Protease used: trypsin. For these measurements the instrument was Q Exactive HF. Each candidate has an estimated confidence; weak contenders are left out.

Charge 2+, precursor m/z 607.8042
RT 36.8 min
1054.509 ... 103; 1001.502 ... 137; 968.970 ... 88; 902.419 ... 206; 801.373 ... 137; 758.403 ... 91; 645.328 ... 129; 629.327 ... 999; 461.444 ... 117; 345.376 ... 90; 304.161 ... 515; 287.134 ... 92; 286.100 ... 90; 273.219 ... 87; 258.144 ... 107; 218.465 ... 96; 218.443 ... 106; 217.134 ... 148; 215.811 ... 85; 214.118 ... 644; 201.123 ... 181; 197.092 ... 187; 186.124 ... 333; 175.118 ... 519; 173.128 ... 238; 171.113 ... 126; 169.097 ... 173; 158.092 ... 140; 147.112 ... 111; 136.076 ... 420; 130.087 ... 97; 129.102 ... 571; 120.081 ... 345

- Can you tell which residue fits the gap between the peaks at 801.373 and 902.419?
  Measured gap 101.046 versus residue mass 101.048: a match to threonine (T).

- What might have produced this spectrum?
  {"VNVTGDPIDER": "very high, 99%"}

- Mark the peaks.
  175.12 [y1] | 304.16 [y2] | 629.33 [y5] | 801.37 [y7] | 902.42 [y8] | 214.12 [b2] | 158.09 [y1-NH3] | 287.13 [y2-NH3] | 197.09 [b2-NH3] | 186.12 [a2] | 173.13 [VT-CO internal] | 201.12 [VT internal] | 258.14 [VTG internal]

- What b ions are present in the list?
  b2.

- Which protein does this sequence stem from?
  ATP synthase subunit beta (IFM53868_02945, A0ABQ1AFI6, Aspergillus udagawae), residues 134 to 144; the same sequence is also encoded elsewhere (other genes: 4).